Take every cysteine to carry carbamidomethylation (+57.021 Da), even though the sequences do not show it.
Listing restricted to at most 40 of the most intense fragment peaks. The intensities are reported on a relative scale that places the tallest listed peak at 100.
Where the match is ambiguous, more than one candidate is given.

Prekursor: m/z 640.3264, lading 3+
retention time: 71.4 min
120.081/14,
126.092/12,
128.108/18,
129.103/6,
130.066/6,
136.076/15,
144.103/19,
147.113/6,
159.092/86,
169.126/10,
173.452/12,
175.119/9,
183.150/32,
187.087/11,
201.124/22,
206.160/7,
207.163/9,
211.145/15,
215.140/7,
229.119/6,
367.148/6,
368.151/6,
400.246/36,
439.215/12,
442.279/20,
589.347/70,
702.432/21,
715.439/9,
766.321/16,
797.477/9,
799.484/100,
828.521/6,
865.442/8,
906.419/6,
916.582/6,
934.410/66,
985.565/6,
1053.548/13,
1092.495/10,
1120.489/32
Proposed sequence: MGIHPDDPAWPIFGLPR
Probability: 0.99
Modifications: none
Molecular formula: C90H131N23O22S
Cleavages seen: 8 of 16
Measured neutral mass: 1917.957 Da
Ion assignments:
| m/z | ion |
|---|---|
| 799.484 | y(7) |
| 159.092 | immonium W |
| 589.347 | y(5) |
| 934.410 | b(9) |
| 400.246 | y(7)++ |
| 183.150 | int. PI-CO |
| 1120.489 | b(10) |
| 702.432 | y(6) |
| 442.279 | y(4) |
| 766.321 | b(7) |
| 211.145 | int. PI |
| 120.081 | immonium F |
| 439.215 | b(4) |
| 1092.495 | a(10) |
| 175.119 | y(1) |
| 985.565 | y(8) |
| 906.419 | a(9) |

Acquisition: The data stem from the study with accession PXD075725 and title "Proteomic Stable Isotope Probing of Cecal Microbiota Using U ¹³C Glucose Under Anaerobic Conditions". Digestion enzyme: trypsin. Tandem mass spectra were obtained on Orbitrap Fusion Lumos by means of HCD fragmentation.